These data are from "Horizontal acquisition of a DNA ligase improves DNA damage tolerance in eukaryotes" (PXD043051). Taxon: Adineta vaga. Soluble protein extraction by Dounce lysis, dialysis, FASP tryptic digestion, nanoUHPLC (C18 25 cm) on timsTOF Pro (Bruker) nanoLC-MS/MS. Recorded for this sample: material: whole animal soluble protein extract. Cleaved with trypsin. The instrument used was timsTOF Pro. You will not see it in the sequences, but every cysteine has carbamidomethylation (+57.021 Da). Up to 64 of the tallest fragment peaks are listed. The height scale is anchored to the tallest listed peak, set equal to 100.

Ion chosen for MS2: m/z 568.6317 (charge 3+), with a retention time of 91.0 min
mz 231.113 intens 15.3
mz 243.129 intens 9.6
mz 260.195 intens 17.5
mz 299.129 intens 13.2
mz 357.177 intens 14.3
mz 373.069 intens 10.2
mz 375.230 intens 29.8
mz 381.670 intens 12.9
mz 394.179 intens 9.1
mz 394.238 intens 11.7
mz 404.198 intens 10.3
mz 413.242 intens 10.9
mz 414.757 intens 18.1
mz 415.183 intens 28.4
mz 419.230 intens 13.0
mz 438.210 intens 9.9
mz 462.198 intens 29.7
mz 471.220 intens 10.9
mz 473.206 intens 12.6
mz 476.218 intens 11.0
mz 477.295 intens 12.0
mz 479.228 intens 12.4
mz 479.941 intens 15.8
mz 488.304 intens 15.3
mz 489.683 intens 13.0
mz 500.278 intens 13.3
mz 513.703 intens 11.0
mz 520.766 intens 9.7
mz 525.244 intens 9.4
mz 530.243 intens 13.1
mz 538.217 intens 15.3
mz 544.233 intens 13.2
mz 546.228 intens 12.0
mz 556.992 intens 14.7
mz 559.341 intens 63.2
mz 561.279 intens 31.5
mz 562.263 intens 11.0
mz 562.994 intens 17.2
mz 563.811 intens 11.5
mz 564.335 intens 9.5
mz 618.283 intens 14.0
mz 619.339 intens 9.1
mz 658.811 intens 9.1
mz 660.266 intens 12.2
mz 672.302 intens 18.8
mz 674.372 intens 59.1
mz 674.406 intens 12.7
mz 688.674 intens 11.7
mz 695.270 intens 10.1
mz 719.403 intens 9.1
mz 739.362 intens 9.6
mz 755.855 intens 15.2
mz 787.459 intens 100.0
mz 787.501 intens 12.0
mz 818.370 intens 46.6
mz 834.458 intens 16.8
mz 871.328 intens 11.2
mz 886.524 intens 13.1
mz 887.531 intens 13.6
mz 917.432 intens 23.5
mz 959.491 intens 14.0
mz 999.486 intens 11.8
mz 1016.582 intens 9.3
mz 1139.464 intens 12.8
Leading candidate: no peptide assigned